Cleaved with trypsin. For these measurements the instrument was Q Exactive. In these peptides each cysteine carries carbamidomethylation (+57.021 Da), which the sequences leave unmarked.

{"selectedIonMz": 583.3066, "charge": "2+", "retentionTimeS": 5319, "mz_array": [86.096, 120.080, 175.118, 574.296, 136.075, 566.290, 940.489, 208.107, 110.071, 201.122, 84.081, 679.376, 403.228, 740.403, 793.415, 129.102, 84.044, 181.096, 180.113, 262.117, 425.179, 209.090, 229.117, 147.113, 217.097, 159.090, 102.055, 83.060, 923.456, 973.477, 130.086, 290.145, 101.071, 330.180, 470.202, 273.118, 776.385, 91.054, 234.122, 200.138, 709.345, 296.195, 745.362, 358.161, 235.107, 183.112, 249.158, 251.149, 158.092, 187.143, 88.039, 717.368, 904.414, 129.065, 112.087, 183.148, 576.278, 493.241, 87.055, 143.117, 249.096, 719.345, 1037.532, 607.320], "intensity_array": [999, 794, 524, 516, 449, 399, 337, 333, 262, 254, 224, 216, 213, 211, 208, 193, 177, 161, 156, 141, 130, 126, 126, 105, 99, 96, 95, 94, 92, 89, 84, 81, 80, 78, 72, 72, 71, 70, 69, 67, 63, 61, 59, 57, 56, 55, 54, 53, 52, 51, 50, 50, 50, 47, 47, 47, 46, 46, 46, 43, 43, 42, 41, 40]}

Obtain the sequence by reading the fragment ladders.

At charge 2+, a precursor m/z of 583.3066 gives a neutral mass of 1164.599 Da.

The y series is read from the C-terminus and starts from water plus a proton (19.018):
y1 175.118: +156.100 = R
y2 290.145: +115.027 = D
y3 403.228: +113.083 = L/I
y4 566.290: +163.062 = Y
y5 679.376: +113.086 = L/I
y6 793.415: +114.039 = N
y7 940.489: +147.074 = F
y8 1037.532: +97.043 = P
Taking the last y ion from MH+ leaves 128.07 = Q

The peptide assignment is QPFNLYLDR, for which the calculated mass is 1164.593 Da. The masses do not tell L from I, so that choice is not read from the ladders.

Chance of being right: 99%
Fragment ions: 175.12 -> y(1) | 290.15 -> y(2) | 403.23 -> y(3) | 566.29 -> y(4) | 679.38 -> y(5) | 793.42 -> y(6) | 940.49 -> y(7) | 1037.53 -> y(8) | 158.09 -> y(1)-NH3 | 273.12 -> y(2)-NH3 | 776.39 -> y(6)-NH3 | 923.46 -> y(7)-NH3 | 208.11 -> b(2)-H2O | 209.09 -> b(2)-NH3 | 470.20 -> b(4)-NH3 | 745.36 -> b(6)-H2O | 973.48 -> b(8)-H2O | 101.07 -> a(1) | 574.30 -> precursor-H2O(2+) | 201.12 -> int. LD-CO | 229.12 -> int. LD | 234.12 -> int. FN-CO | 262.12 -> int. FN | 84.04 -> imm. Q-NH3 | 86.10 -> imm. L/I | 87.06 -> imm. N | 88.04 -> imm. D | 112.09 -> imm. R-NH3 | 120.08 -> imm. F | 136.08 -> imm. Y